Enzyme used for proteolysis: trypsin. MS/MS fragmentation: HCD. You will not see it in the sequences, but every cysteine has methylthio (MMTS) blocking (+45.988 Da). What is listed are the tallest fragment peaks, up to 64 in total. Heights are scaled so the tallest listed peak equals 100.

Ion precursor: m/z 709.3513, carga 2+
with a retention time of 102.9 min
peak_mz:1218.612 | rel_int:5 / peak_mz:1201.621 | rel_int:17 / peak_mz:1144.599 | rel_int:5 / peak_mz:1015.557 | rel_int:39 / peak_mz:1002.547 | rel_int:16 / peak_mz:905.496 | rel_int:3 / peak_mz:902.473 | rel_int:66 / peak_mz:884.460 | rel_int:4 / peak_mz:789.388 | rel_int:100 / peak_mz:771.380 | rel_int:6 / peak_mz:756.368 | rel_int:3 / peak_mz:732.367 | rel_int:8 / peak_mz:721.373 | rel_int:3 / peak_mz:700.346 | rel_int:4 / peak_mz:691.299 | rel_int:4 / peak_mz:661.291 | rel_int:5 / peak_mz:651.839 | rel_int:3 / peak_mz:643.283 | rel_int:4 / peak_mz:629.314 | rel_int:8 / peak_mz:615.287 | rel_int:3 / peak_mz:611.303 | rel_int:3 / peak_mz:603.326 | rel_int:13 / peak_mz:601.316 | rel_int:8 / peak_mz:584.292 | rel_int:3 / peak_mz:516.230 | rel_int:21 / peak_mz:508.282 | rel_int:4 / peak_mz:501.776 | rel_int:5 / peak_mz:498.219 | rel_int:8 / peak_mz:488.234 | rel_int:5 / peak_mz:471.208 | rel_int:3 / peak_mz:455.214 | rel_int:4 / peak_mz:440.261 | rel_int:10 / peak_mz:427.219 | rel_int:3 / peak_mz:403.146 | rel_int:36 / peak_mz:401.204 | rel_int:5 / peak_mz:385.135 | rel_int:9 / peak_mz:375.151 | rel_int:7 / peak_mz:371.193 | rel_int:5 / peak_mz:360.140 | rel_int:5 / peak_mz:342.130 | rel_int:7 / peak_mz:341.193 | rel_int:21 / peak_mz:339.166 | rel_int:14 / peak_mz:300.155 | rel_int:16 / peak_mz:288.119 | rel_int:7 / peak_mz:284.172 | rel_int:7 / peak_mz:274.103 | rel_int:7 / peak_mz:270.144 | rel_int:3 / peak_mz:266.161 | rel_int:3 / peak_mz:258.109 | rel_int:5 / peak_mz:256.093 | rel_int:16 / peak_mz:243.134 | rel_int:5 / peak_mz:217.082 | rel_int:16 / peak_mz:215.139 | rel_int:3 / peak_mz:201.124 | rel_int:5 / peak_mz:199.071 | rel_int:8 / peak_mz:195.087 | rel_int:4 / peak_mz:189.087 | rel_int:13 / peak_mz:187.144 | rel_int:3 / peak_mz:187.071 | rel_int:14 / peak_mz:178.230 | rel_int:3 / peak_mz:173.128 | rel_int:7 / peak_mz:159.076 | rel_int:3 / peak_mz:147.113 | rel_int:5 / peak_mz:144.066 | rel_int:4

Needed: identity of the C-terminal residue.
Lysine [K].

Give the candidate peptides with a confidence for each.
DTGELLGEYVGHK
How sure: 99%

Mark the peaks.
y1 (147.113), int. TG (159.076), int. GE (187.071), a2 (189.087), int. GH (195.087), b2-18 (199.071), int. EL-28 (215.139), b2 (217.082), int. EL (243.134), b3-18 (256.093), y2-18 (266.161), b3 (274.103), y2 (284.172), int. TGE (288.119), int. GEL (300.155), y3 (341.193), a4 (375.151), b4-18 (385.135), int. TGEL (401.204), b4 (403.146), y4 (440.261), a5 (488.234), b5-18 (498.219), y9^2 (508.282), b5 (516.230), y11^2 (601.316), y5 (603.326), b6-18 (611.303), b6 (629.314), y12^2 (651.839), precursor-18^2 (700.346), y6 (732.367), y7-18 (771.380), y7 (789.388), y8-18 (884.460), y8 (902.473), y9 (1015.557), y10 (1144.599), y11 (1201.621)

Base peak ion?
The identity of the m/z 789.388 peak is y7: the last 7 residues (GEYVGHK), charge 1+.